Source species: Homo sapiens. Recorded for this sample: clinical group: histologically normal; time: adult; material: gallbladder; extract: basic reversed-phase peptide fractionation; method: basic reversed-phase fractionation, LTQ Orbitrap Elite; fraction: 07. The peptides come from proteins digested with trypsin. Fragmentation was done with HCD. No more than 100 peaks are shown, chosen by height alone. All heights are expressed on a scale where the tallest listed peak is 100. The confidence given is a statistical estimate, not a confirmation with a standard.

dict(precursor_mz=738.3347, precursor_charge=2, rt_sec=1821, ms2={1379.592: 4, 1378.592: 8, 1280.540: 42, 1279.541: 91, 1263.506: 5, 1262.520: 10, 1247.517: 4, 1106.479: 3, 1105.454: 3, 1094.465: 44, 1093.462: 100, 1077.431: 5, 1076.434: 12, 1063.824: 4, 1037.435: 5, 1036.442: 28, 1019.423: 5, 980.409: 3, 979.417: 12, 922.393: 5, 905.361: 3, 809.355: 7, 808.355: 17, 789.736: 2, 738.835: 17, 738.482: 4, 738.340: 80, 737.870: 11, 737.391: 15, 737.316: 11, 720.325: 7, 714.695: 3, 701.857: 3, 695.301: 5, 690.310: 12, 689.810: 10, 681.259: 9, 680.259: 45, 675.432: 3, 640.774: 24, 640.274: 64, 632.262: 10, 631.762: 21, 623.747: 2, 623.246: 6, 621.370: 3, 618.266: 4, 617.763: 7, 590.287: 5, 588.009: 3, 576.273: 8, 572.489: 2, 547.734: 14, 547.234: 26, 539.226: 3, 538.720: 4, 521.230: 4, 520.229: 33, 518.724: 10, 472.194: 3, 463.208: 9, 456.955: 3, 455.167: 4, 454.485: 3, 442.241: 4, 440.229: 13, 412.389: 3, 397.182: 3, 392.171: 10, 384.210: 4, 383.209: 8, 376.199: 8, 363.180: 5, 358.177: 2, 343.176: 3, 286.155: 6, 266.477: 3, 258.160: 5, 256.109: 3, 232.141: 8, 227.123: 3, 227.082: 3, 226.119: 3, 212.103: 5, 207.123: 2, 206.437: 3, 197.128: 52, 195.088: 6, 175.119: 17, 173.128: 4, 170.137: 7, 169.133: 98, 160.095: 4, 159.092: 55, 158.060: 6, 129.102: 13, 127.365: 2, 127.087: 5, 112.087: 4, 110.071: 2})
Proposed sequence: PVWGGGNKC[Carbamidomethyl]GAC[Carbamidomethyl]GR
Probability correct: 99%
Modifications: carbamidomethylation on C9 and carbamidomethylation on C12; Calculated mass: 1474.6558 Da; Matched intensity: 74%; Backbone bonds with an ion: 13 of 13; From protein: Cysteine and glycine-rich protein 2 (CSRP2, Q16527); Position in protein: 2-15; Protein's organism: Homo sapiens
Peaks accounted for:
1093.462 y11
169.133 a2
1279.541 y12
640.274 y12++
159.092 Imm-W
197.128 b2
680.259 y6
1094.465 y11 M+1
1280.540 y12 M+1
520.229 y5
1036.442 y10
547.234 y11++
640.774 y12++ M+1
631.762 y12-NH3++
808.355 y7
175.119 y1
547.734 y11++ M+1
440.229 b4
690.310 y13++ M+1
1076.434 y11-NH3
979.417 y9
1262.520 y12-NH3
518.724 y10++
632.262 y12-NH3++ M+1
392.171 y3
689.810 y13++
681.259 y6 M+1
463.208 y4
383.209 b3
232.141 y2
809.355 y7 M+1
170.137 a2 M+1
286.155 int(VW)
922.393 y8
1019.423 y10-NH3
1077.431 y11-NH3 M+1
258.160 int(VW-CO)
112.087 Imm-R-NH3
538.720 y11-NH3++
521.230 y5 M+1
160.095 Imm-W M+1
384.210 b3 M+1
343.176 int(VWG)
539.226 y11-NH3++ M+1